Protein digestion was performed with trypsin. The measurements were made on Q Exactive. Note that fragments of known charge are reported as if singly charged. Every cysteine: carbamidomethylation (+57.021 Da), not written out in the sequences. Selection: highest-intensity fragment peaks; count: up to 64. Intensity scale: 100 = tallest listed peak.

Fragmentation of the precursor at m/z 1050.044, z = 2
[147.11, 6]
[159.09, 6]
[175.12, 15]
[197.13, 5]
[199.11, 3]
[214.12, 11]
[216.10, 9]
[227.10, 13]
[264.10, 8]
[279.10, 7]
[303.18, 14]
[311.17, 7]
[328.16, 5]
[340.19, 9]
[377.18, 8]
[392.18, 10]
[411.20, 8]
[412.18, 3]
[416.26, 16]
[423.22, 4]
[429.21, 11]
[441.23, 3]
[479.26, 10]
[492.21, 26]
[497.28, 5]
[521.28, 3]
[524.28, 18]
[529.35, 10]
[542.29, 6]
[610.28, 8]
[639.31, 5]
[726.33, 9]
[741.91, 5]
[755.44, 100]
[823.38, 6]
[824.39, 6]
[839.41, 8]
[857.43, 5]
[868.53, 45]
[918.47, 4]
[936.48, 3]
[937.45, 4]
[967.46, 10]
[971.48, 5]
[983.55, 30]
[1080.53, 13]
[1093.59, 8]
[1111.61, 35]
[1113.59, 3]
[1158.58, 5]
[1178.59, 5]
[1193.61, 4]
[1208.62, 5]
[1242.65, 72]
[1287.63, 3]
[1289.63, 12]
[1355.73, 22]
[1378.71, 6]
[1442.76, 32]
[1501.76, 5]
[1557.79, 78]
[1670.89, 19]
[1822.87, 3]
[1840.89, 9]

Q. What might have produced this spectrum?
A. GGVNTIDSLMQDLPELLQR - 99%

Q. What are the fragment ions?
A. 175.12 y1, 199.11 int PE-CO, 214.12 b3, 216.10 int NT, 227.10 int PE, 303.18 y2, 328.16 b4, 340.19 int LPE, 411.20 b5-H2O, 412.18 b5-NH3, 416.26 y3, 429.21 b5, 524.28 b6-H2O, 529.35 y4, 542.29 b6, 639.31 b7-H2O, 755.44 y6, 868.53 y7, 983.55 y8, 1111.61 y9, 1242.65 y10, 1355.73 y11, 1442.76 y12, 1557.79 y13, 1670.89 y14

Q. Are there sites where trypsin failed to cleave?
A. No.

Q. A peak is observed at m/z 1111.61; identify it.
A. The ion at m/z 1111.61 is y9, corresponding to the last 9 residues (QDLPELLQR), charge 1+.

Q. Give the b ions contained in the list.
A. b3, b4, b5 and b6.

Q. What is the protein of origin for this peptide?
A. BRO1 domain-containing protein (NEMVEDRAFT_v1g181204, A7RRP2), residues 428 to 446.